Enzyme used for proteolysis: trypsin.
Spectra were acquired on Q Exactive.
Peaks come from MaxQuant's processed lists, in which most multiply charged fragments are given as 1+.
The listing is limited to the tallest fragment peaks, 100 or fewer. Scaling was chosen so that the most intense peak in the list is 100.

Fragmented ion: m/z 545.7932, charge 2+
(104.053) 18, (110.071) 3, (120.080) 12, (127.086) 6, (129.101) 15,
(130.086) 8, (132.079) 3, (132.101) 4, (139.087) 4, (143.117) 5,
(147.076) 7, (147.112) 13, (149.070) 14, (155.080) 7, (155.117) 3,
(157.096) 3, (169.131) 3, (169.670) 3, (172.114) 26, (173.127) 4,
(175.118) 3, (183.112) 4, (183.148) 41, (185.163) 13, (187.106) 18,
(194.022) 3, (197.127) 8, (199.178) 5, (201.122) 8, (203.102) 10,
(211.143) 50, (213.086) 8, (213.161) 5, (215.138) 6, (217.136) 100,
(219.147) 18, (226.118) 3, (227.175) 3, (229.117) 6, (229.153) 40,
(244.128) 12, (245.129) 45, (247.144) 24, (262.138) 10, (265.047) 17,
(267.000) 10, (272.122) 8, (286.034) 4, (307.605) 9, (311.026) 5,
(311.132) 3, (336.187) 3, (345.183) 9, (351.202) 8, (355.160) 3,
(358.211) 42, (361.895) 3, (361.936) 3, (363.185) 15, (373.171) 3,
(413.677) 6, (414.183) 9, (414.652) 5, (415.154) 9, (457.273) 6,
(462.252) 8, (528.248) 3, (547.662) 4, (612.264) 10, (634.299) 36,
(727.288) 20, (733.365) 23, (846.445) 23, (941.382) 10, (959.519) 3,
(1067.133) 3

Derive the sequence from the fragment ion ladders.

From precursor m/z 545.7932 and charge 2+, the neutral mass comes to 1089.572 Da.

Reading the y ions from the C-terminus, with water plus a proton (19.018) as the start:
y1 147.112: +128.094 = K
y2 262.138: +115.026 = D
y3 363.185: +101.047 = T
y4 462.252: +99.067 = V
y6 634.299: +172.047 = a gap (could be D + G, in either order)
y7 733.365: +99.066 = V
y8 846.445: +113.080 = L/I
y9 959.519: +113.074 = L/I
From: last y ion; to: whole peptide (MH+); difference: 131.06 = M

Starting from a proton (1.007), the b series reads from the N-terminus:
b2 245.129: +244.122 = a gap (could be F + P, or L/I + M, in either order)
b3 358.211: +113.082 = L/I
b4 457.273: +99.062 = V

Sequence with mass gaps: MLLV{172.047}VTDK. L = Leu or Ile.

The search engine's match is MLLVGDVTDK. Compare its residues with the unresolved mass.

GD accounts for the 172.047 gap (calc. 172.048).
Peptide mass: 1089.574 Da (calculated).

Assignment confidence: very strong
Peak annotations: 147.11 y_1 +K | 262.14 y_2 +D | 363.19 y_3 +T | 462.25 y_4 +V | 634.30 y_6 +GD | 733.37 y_7 +V | 846.45 y_8 +L | 959.52 y_9 +L | 245.13 b_2 +ML | 358.21 b_3 +L | 457.27 b_4 +V | 129.10 y_1-H2O | 130.09 y_1-NH3 | 244.13 y_2-H2O | 217.14 a_2 | 272.12 int. VGD | 373.17 int. GDVT | 104.05 imm(M)